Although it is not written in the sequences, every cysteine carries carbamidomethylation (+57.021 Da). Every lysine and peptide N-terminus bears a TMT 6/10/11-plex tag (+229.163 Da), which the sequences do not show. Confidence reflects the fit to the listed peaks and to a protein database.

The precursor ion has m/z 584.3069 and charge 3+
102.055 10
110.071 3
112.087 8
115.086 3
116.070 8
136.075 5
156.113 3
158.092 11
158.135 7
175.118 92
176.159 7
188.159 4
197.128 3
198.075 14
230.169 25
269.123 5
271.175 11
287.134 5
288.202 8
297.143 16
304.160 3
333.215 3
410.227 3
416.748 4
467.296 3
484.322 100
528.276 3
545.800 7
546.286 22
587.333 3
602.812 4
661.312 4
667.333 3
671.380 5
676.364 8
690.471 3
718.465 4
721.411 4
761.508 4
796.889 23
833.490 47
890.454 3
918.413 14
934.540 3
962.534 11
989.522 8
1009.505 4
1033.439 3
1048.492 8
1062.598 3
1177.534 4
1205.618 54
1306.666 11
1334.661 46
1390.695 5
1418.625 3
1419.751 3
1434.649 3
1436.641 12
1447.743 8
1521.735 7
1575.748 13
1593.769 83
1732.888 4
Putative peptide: MKDEQDEIER, probability 99%
Modifications: only the fixed ones
Formula: C67[13C]8H125N17[15N]2O26S
Mass error: +0.9 ppm
Share of listed intensity explained: 49%
Bonds covered: 9 of 9
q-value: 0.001
From protein: Calreticulin (NEMVEDRAFT_v1g61368, A7RK57)
Position in protein: 328-337
Precursor neutral mass: 1749.899 Da
Order taken from the database: none
Fragment matches:
mz,ion
175.12,y1 +R
304.16,y2 +E
546.29,y4 +EI
661.31,y5 +D
918.41,y7 +EQ
1033.44,y8 +D
1390.70,y9 +K
718.47,b2 +MK
833.49,b3 +D
962.53,b4 +E
545.80,b5^2 +Q
1205.62,b6 +D
1334.66,b7 +E
1447.74,b8 +I
158.09,y1-NH3
287.13,y2-NH3
528.28,y4-H2O
333.22,a1
690.47,a2
934.54,a4
1306.67,a7
1419.75,a8
102.06,immonium E
112.09,immonium R-NH3
230.17,tag ion

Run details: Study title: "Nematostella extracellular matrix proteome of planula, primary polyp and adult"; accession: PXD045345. The sample was taken from Nematostella vectensis. Recorded for this sample: material: decellularized mesoglea (extracellular matrix). The peptides result from digestion with trypsin. The mass spectrometer used for acquisition was Q Exactive.